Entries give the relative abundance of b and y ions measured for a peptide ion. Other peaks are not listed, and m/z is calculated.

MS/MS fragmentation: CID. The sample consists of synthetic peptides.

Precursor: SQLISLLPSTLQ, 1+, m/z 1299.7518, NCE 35
442.266; 2 <b4> / 545.293; 100 <y5> / 642.382; 7 <b6> / 658.377; 35 <y6> / 755.466; 40 <b7> / 771.461; 5 <y7> / 852.519; 4 <b8> / 858.493; 20 <y8> / 939.551; 7 <b9> / 971.577; 7 <y9>
1040.599; 33 <b10> / 1084.661; 4 <y10> / 1153.683; 69 <b11>

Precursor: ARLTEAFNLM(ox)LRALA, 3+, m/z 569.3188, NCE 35
203.139; 2 <y2> / 274.176; 2 <y3> / 345.702; 1 <y6++> / 395.216; 3 <b7++> / 402.244; 3 <y7++> / 430.277; 5 <y4> / 442.277; 1 <b4> / 452.238; 5 <b8++> / 459.266; 2 <y8++> / 508.780; 11 <b9++>
532.800; 3 <y9++> / 543.361; 11 <y5> / 582.298; 6 <b10++> / 638.840; 5 <b11++> / 642.357; 2 <b6> / 690.397; 9 <y6> / 716.890; 21 <b12++> / 752.409; 100 <b13++> / 789.425; 3 <b7> / 803.481; 3 <y7>
808.951; 46 <b14++> / 903.468; 3 <b8> / 917.524; 2 <y8>

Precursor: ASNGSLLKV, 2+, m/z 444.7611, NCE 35
159.076; 25 <b2> / 246.181; 95 <y2> / 273.119; 5 <b3> / 280.194; 2 <y5++> / 330.141; 17 <b4> / 359.265; 30 <y3> / 365.727; 31 <y7++> / 386.222; 100 <b8++> / 409.243; 19 <y8++> / 417.173; 22 <b5>
472.349; 20 <y4> / 530.257; 12 <b6> / 559.381; 16 <y5> / 616.403; 54 <y6> / 643.341; 92 <b7> / 730.446; 80 <y7> / 771.436; 98 <b8> / 817.478; 7 <y8>

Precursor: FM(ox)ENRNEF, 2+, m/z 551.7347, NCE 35
166.086; 4 <y1> / 295.129; 15 <y2> / 404.674; 2 <b6++> / 404.683; 44 <y6++> / 409.172; 2 <y3> / 424.154; 6 <b3> / 469.195; 100 <b7++> / 478.201; 7 <y7++> / 538.197; 2 <b4> / 565.273; 3 <y4>
679.316; 11 <y5> / 694.298; 6 <b5> / 808.358; 50 <y6> / 937.383; 9 <b7> / 955.394; 2 <y7>

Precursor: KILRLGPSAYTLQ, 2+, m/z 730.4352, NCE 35
260.160; 7 <y2> / 355.270; 1 <b3> / 361.208; 2 <y3> / 468.803; 3 <b9++> / 511.371; 8 <b4> / 524.271; 5 <y4> / 550.335; 5 <b10++> / 553.304; 1 <y10++> / 595.309; 1 <y5> / 600.859; 23 <b11++>
624.456; 10 <b5> / 657.401; 100 <b12++> / 666.388; 7 <y12++> / 681.477; 14 <b6> / 682.341; 4 <y6> / 779.393; 8 <y7> / 836.415; 5 <y8> / 865.562; 2 <b8> / 936.599; 16 <b9> / 949.499; 4 <y9>
1099.662; 21 <b10> / 1105.600; 6 <y10> / 1200.710; 10 <b11> / 1218.684; 8 <y11> / 1313.794; 20 <b12> / 1331.768; 5 <y12>

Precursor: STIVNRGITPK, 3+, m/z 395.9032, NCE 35
189.087; 10 <b2> / 302.171; 1 <b3> / 336.214; 1 <y6++> / 442.769; 28 <y8++> / 499.311; 100 <y9++> / 515.282; 1 <b5> / 549.835; 2 <y10++>

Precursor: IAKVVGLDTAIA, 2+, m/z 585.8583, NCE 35
185.128; 2 <b2> / 203.139; 9 <y2> / 274.176; 1 <y3> / 313.223; 6 <b3> / 375.224; 4 <y4> / 398.750; 2 <b8++> / 412.292; 11 <b4> / 449.274; 4 <b9++> / 484.792; 38 <b10++> / 490.251; 29 <y5>
493.798; 2 <y10++> / 511.360; 47 <b5> / 529.316; 2 <y11++> / 541.334; 100 <b11++> / 568.382; 17 <b6> / 603.335; 2 <y6> / 660.356; 25 <y7> / 681.466; 84 <b7> / 759.425; 11 <y8> / 796.493; 14 <b8>
858.493; 6 <y9> / 897.540; 6 <b9> / 968.578; 75 <b10> / 986.588; 6 <y10> / 1081.662; 1 <b11>